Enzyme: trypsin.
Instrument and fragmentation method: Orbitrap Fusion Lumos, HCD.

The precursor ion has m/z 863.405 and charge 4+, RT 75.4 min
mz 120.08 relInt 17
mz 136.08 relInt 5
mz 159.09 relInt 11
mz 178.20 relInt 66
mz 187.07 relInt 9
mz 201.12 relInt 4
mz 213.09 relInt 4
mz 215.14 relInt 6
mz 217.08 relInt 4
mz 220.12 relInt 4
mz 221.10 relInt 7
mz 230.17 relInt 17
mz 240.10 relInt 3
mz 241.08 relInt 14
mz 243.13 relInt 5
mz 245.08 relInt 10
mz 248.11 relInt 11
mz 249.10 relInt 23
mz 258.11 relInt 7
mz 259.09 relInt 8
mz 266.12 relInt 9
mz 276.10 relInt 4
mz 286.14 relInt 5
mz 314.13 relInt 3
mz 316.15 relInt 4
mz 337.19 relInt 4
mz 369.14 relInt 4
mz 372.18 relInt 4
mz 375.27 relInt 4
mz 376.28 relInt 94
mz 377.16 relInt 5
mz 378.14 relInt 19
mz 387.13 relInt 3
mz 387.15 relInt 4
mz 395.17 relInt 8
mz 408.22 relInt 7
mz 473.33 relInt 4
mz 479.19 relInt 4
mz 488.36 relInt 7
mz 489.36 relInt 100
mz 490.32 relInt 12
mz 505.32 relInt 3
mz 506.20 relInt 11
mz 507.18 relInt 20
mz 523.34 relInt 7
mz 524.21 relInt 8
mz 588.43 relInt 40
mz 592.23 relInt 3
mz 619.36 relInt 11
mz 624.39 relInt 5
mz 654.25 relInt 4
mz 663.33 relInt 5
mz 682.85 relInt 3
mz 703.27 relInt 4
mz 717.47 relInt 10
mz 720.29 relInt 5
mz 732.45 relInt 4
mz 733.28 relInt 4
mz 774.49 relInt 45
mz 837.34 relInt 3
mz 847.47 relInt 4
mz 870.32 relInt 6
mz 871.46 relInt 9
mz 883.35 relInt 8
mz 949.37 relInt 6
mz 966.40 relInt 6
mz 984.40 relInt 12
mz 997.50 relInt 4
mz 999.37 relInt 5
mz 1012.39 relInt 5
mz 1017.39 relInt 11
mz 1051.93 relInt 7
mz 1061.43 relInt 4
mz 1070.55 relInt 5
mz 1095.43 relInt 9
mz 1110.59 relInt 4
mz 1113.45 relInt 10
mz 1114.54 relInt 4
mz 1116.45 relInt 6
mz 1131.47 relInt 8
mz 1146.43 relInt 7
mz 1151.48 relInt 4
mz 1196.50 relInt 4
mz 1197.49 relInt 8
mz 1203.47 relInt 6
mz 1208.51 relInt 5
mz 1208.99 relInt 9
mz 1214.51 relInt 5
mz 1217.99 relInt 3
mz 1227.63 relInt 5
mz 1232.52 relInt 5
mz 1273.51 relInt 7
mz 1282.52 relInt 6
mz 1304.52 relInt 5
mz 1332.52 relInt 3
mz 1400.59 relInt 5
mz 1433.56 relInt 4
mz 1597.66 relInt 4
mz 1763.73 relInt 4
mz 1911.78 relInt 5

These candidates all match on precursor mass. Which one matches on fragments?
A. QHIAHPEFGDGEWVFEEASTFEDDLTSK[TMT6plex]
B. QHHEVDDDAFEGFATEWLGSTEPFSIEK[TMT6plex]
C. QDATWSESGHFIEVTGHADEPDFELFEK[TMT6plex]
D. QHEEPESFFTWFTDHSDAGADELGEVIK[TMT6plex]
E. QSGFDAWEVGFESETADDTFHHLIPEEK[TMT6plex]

Candidate D. In terms of matched b and y ions, the counts are 2 for A, 5 for B, 2 for C, 14 for D and 2 for E.

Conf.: 99%
Fragment assignments: 120.08 imm(F), 159.09 imm(W), 187.07 int(DA), 215.14 int(EL-CO), 217.08 int(ES), 230.17 intact tag, 241.08 int(EE-H2O), 243.13 int(EL), 245.08 int(DE), 248.11 b2-H2O, 249.10 b2-NH3, 259.09 int(EE), 266.12 b2, 286.14 int(GEV), 314.13 int(PES), 376.28 y1, 377.16 b3-H2O, 378.14 b3-NH3, 395.17 b3, 489.36 y2, 506.20 b4-H2O, 507.18 b4-NH3, 524.21 b4, 588.43 y3, 717.47 y4, 733.28 b6-NH3, 774.49 y5, 837.34 b7, 966.40 b8-H2O, 984.40 b8, 1051.93 b17-H2O++, 1116.45 b19-NH3++, 1131.47 b9, 1151.48 b20-H2O++, 1208.99 b21-H2O++, 1214.51 b10-H2O, 1217.99 b21++, 1232.52 b10, 1273.51 b22-H2O++, 1282.52 b22++, 1400.59 b11-H2O, 1763.73 b14-H2O